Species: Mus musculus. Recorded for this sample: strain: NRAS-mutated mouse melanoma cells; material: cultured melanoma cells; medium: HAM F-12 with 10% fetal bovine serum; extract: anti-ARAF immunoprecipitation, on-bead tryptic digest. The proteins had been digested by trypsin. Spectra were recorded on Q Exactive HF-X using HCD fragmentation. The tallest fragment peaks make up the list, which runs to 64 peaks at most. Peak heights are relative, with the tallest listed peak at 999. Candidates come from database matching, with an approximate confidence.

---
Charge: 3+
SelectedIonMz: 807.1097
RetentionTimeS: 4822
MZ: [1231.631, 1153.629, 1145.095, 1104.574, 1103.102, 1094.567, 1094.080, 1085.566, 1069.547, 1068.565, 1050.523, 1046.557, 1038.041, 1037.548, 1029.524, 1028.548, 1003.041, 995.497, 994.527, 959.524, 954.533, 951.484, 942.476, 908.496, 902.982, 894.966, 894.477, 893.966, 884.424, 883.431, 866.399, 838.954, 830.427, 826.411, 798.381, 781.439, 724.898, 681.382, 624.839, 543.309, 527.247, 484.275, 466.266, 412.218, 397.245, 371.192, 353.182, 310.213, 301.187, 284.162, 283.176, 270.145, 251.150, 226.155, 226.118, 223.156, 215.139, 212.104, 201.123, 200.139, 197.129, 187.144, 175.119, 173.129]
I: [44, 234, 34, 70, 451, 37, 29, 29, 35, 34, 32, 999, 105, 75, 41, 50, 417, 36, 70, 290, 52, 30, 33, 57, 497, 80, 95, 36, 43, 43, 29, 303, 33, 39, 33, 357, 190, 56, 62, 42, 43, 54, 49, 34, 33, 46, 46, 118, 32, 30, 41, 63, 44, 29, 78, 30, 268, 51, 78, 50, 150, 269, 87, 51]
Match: ITISSLQDLSIYNPERTITVR
Confidence: firm
Modifications: none
Chemical formula: C106H179N29O35
Error: -1.9 ppm
Explained intensity: 78%
Bond coverage: 13 of 20
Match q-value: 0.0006
From protein: Insulin-like growth factor 2 mRNA-binding protein 2 (Igf2bp2, Q5SF07)
Protein positions: 301-321
Taxon: Mus musculus
Labelled peaks: 173.129 [internal-IS-CO] | 175.119 [y1] | 187.144 [a2] | 197.129 [b2-H2O] | 201.123 [internal-IS] | 212.104 [internal-NP] | 215.139 [b2] | 310.213 [b3-H2O] | 397.245 [b4-H2O] | 484.275 [b5-H2O] | 543.309 [y9++] | 624.839 [y10++] | 681.382 [y11++] | 724.898 [y12++] | 781.439 [y13++] | 838.954 [y14++] | 894.477 [y15-NH3++] | 902.982 [y15++] | 954.533 [y8-NH3] | 959.524 [y16++] | 994.527 [y17-NH3++] | 1003.041 [y17++] | 1037.548 [y18-H2O++] | 1038.041 [y18-NH3++] | 1046.557 [y18++] | 1103.102 [y19++] | 1153.629 [y20++]